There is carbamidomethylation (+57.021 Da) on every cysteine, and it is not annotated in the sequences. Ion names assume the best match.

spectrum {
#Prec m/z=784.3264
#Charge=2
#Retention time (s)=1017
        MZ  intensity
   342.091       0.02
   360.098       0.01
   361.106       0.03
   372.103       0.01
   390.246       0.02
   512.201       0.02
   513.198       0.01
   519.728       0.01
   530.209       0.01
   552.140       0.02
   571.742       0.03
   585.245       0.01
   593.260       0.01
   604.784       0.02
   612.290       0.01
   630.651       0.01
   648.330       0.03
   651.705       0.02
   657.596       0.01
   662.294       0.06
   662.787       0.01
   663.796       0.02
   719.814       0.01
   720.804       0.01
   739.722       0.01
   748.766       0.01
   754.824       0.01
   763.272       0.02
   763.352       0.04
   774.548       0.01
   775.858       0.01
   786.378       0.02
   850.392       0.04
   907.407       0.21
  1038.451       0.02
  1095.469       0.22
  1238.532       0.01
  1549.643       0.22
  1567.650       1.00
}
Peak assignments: y3 +SKR 390.246; y5 +EE 648.330; y6 +D 763.352; y7 +S 850.392; y8 +G 907.407; y9 +M 1038.451; y9(2+) 519.728; y10 +G 1095.469; y11(2+) +L 604.784; y12(2+) +D 662.294; y13(2+) +D 719.814; b3 +EDD 360.098; b5 +LG 530.209; b3-H2O 342.091; b5-H2O 512.201; p 1567.650
ID: EDDLGMGSDEESKR [firm]
Calculated mass: 1566.6468 Da; Precursor mass error: -5.4 ppm; Bonds covered: 10 of 13; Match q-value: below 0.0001; Residues the ladder does not order: S12-R14

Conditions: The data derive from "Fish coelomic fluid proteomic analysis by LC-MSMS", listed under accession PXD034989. The proteins were cleaved with trypsin. Mass spectrometer used: timsTOF Pro.